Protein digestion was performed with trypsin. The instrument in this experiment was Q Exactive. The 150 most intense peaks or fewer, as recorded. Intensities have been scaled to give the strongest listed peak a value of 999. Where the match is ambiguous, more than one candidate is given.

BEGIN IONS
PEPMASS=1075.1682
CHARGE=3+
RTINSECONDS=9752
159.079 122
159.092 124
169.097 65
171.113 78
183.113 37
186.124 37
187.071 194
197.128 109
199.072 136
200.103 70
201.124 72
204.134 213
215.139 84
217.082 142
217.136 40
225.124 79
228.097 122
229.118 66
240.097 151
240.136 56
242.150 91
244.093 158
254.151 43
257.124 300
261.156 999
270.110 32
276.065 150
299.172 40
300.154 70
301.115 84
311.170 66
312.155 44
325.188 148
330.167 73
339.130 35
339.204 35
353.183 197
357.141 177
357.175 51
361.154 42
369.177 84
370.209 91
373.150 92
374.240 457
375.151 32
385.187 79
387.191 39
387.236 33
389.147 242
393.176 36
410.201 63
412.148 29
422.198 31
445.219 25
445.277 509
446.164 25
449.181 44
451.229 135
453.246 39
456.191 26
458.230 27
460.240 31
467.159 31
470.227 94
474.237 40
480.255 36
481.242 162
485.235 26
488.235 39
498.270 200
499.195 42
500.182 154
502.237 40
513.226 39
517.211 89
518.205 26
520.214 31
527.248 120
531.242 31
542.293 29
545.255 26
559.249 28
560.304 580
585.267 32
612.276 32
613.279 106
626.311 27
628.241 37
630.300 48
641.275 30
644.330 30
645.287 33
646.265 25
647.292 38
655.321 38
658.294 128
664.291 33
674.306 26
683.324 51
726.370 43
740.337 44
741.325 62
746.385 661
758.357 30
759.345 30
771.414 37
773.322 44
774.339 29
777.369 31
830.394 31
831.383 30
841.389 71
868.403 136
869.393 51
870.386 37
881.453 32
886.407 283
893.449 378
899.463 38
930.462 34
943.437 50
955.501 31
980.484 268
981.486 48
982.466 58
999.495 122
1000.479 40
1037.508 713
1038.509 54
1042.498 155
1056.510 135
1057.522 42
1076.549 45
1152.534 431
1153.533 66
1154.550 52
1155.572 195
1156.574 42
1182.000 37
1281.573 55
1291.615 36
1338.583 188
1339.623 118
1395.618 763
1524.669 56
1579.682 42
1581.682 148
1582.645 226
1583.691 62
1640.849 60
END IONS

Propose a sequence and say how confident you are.
GAQQLC[Carbamidomethyl]DILGVSASELGEGGEDGSFWDALGGK (prob. 99%)

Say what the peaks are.
159.092 (imm(W)), 171.113 (int LG), 186.124 (y2-H2O), 187.071 (int GE), 199.072 (int SE-H2O), 200.103 (int AQ), 201.124 (int DI-CO), 204.134 (y2), 217.082 (int SE), 229.118 (int DI), 240.097 (b3-NH3), 242.150 (int QL), 244.093 (int GEG), 257.124 (b3), 261.156 (y3), 276.065 (int C[Carbamidomethyl]D), 299.172 (int ALGG), 300.154 (int ELG), 301.115 (int GEGG), 312.155 (int SEL-H2O), 330.167 (int SEL), 357.175 (int LGEG), 370.209 (int QQL), 373.150 (int WDA), 374.240 (y4), 375.151 (int SASE), 385.187 (b4), 387.191 (int SELG), 389.147 (int LC[Carbamidomethyl]D), 445.277 (y5), 449.181 (int FWD), 480.255 (b5-H2O), 481.242 (b5-NH3), 498.270 (b5), 517.211 (int QLC[Carbamidomethyl]D), 542.293 (y6-H2O), 560.304 (y6), 630.300 (a6), 641.275 (b6-NH3), 658.294 (b6), 746.385 (y7), 773.322 (b7), 868.403 (b8-H2O), 869.393 (b8-NH3), 886.407 (b8), 893.449 (y8), 980.484 (y9), 981.486 (y9 isotope), 982.466 (b9-NH3), 999.495 (b9), 1037.508 (y10), 1038.509 (y10 isotope), 1056.510 (b10), 1057.522 (b10 isotope), 1152.534 (y11), 1153.533 (y11 isotope), 1155.572 (b11), 1156.574 (b11 isotope), 1281.573 (y12), 1338.583 (y13), 1395.618 (y14), 1524.669 (y15), 1581.682 (y16)

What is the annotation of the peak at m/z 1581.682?
The ion observed at m/z 1581.682 is y16. It represents the last 16 residues (GEGGEDGSFWDALGGK), charge 1+.

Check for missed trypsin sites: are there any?
There are none.

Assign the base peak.
m/z: 261.156 | Ion: y3 | Description: the last 3 residues (GGK), charge 1+

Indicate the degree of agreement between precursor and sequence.
Computed m/z 1075.1665, giving +1.6 ppm error.